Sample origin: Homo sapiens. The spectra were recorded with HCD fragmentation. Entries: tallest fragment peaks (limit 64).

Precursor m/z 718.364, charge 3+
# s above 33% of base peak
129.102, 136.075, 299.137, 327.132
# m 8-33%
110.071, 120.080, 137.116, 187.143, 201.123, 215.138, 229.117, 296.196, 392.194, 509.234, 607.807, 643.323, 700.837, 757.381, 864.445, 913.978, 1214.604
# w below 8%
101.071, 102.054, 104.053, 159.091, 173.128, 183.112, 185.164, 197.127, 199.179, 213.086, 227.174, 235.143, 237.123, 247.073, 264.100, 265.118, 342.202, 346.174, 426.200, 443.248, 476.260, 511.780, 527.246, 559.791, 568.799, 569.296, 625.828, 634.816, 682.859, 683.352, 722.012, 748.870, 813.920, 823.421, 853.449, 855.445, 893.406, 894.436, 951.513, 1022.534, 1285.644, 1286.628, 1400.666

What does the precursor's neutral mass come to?
Neutral mass: 2152.070 Da; formula: (m/z − 1.00728) × 3.

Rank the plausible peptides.
YYVTIIDAPGHRDFIKNM
Estimated confidence: secure
Next best: nothing close

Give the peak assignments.
264.100 is y2 | 392.194 is y3 | 1214.604 is y10 | 607.807 is y10++ | 1285.644 is y11 | 643.323 is y11++ | 1400.666 is y12 | 700.837 is y12++ | 757.381 is y13++ | 813.920 is y14++ | 864.445 is y15++ | 913.978 is y16++ | 327.132 is b2 | 426.200 is b3 | 527.246 is b4 | 247.073 is y2-NH3 | 634.816 is y11-NH3++ | 748.870 is y13-NH3++ | 855.445 is y15-H2O++ | 509.234 is b4-H2O | 299.137 is a2 | 173.128 is internal VT-CO | 183.112 is internal VT-H2O | 187.143 is internal TI-CO | 197.127 is internal TI-H2O | 199.179 is internal II-CO | 201.123 is internal VT | 215.138 is internal TI | 227.174 is internal II | 229.117 is internal ID | 342.202 is internal IID | 443.248 is internal TIID | 104.053 is imm(M) | 110.071 is imm(H) | 120.080 is imm(F) | 136.075 is imm(Y)

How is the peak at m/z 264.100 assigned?
At m/z 264.100 the ion is y2, which denotes the last 2 residues (NM), charge 1+.

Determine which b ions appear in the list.
b2, b3 and b4.

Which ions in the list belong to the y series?
y2, y3, y10, y11, y12, y13, y14, y15 and y16.

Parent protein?
Elongation factor 1-alpha 1 (EEF1A1, P68104), residues 85 to 102; the same sequence is also encoded elsewhere (other genes: 1).